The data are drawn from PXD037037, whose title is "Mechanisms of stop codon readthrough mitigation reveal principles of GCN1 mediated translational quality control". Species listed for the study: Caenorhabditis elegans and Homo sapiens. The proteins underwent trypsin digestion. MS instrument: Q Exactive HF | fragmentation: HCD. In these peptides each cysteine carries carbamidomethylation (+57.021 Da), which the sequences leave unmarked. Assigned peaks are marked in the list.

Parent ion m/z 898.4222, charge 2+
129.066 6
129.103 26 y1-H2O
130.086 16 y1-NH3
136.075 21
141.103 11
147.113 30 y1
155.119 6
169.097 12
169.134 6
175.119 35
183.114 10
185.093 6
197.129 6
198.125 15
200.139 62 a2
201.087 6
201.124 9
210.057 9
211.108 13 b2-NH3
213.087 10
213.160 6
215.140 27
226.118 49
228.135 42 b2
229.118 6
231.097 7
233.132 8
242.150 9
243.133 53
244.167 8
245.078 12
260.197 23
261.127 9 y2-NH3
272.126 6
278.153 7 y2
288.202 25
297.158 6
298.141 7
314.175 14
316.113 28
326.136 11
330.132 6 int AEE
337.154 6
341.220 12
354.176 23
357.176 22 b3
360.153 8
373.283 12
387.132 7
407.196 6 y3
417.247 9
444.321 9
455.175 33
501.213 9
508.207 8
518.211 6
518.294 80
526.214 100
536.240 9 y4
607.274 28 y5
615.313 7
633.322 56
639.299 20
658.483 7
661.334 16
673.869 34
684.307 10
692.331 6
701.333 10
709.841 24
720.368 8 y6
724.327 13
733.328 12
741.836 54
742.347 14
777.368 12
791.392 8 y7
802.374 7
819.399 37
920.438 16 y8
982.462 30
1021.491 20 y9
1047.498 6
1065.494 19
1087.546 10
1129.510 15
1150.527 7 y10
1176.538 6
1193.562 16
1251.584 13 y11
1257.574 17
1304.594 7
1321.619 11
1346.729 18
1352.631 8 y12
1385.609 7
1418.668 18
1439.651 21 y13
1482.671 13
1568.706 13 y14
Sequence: NLESTTETEAIAEEMK
Match probability: 99%
Elemental formula: C73H122N18O32S
Calculated monoisotopic mass: 1794.8193 Da
Precursor mass error: +5.9 ppm
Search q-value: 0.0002
Source protein: Ral GTPase-activating protein subunit alpha/beta N-terminal domain-containing protein (hgap-2, A0A1I6CM66)
Residues: 1311-1326
Protein's organism: Caenorhabditis elegans
Residues the ladder does not order: N1-L2